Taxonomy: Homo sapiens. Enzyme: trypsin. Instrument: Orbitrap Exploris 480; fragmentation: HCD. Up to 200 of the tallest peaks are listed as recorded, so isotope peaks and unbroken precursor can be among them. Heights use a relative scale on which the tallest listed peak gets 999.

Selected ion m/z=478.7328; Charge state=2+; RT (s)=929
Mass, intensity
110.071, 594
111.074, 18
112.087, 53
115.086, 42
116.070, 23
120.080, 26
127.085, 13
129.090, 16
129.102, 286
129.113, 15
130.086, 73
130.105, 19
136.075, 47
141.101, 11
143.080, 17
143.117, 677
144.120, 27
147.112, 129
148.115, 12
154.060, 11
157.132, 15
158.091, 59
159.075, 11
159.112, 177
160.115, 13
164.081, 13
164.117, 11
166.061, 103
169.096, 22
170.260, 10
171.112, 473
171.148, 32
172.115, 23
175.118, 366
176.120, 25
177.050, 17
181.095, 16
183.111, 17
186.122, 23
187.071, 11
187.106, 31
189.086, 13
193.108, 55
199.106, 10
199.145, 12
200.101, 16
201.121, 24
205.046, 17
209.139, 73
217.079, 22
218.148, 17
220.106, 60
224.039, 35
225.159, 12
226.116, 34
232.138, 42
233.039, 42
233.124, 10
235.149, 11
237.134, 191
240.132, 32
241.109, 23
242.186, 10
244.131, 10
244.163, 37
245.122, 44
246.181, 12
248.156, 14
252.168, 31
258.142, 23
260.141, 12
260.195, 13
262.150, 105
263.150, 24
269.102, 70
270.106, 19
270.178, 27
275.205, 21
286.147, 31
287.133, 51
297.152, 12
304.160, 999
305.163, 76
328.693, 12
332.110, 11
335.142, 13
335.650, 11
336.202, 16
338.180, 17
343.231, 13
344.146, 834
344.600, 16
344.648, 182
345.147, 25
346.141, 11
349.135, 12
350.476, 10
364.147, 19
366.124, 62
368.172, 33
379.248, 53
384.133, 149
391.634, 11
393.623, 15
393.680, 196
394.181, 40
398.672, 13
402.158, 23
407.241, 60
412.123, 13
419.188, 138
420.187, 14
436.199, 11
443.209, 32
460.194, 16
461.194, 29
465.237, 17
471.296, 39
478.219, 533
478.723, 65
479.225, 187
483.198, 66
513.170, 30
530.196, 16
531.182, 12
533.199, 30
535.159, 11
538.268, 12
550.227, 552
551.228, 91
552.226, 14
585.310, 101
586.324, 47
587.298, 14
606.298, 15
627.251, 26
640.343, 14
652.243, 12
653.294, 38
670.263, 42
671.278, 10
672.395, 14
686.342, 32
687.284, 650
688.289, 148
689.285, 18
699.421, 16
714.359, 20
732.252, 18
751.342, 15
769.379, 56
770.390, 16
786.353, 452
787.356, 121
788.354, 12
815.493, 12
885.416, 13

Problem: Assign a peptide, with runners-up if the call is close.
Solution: {"AVVHMDER": "almost certain"}

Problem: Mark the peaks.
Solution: 175.118 y1, 304.160 y2, 419.188 y3, 550.227 y4, 687.284 y5, 344.146 y5(2+), 786.353 y6, 393.680 y6(2+), 885.416 y7, 443.209 y7(2+), 171.112 b2, 270.178 b3, 407.241 b4, 158.091 y1-NH3, 286.147 y2-H2O, 287.133 y2-NH3, 402.158 y3-NH3, 533.199 y4-NH3, 670.263 y5-NH3, 335.142 y5-H2O(2+), 252.168 b3-H2O, 143.117 a2, 242.186 a3, 171.148 internal VV-CO, 199.145 internal VV, 209.139 internal VH-CO, 237.134 internal VH, 336.202 internal VVH, 368.172 internal VHM, 384.133 internal HMD, 483.198 internal VHMD, 513.170 internal HMDE, 110.071 immonium H, 112.087 immonium R-NH3, 129.113 immonium R, 111.074 immonium H+i, 144.120 a2+i, 172.115 b2+i, 176.120 y1+i, 305.163 y2+i, 344.648 y5(2+)+i, 345.147 y5(2+)+2i, 394.181 y6(2+)+i, 420.187 y3+i, 551.228 y4+i, 688.289 y5+i, 787.356 y6+i, 788.354 y6+2i